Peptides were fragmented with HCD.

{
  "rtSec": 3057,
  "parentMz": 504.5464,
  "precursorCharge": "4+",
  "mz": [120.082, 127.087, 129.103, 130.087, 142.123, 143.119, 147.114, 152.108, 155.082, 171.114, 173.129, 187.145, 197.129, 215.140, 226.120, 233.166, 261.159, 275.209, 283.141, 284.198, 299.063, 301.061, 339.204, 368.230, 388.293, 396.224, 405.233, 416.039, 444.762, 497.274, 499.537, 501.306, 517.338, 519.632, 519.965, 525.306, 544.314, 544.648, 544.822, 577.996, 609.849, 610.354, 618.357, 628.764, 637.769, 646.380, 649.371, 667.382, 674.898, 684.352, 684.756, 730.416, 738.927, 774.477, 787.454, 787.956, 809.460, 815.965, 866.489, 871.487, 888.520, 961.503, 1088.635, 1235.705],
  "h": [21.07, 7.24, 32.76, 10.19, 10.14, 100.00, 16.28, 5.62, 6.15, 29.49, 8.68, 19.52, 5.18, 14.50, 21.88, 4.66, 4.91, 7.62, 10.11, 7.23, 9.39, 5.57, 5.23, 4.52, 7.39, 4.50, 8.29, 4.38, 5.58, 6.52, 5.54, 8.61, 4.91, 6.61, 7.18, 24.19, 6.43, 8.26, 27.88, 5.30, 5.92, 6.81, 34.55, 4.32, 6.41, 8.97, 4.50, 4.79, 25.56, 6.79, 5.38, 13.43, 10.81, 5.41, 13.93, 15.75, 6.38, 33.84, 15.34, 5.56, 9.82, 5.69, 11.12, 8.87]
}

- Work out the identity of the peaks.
  y1	147.11
y2	275.21
y3	388.29
y4	517.34
y5	646.38
y6	774.48
y7	888.52
y7²⁺	444.76
y8²⁺	501.31
y9	1088.64
y9²⁺	544.82
y10	1235.71
y10²⁺	618.36
y11²⁺	674.90
y12²⁺	738.93
y13²⁺	787.45
y13³⁺	525.31
y14²⁺	815.97
y14³⁺	544.31
y15²⁺	866.49
y15³⁺	578.00
b2	171.11
b3	284.20
b7	667.38
y1-H2O	129.10
y1-NH3	130.09
y7-NH3	871.49
y10-NH3²⁺	609.85
y12-NH3²⁺	730.42
b7-H2O	649.37
a2	143.12
internal-GP-CO	127.09
internal-GP	155.08
internal-LT-CO	187.15
internal-LT-H2O	197.13
internal-LT	215.14
internal-PQ	226.12
internal-LF-CO	233.17
internal-LF	261.16
internal-GPQ	283.14
internal-PQL	339.20
internal-GPQL	396.22
imm. F	120.08
y14³⁺ 13C	544.65
y10-NH3²⁺ 13C	610.35
y13²⁺ 13C	787.96

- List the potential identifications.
  GILTGPQLFSLNKEELKK
Probability: 99%
Could also be: none

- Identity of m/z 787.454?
  Ion: y13²⁺. m/z: 787.454. Corresponds to the last 13 residues (PQLFSLNKEELKK), charge 2+.

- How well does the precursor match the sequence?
  Expected m/z 504.5438; deviation +5.1 ppm.

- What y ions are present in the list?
  y1, y2, y3, y4, y5, y6, y7, y8, y9, y10, y11, y12, y13, y14 and y15.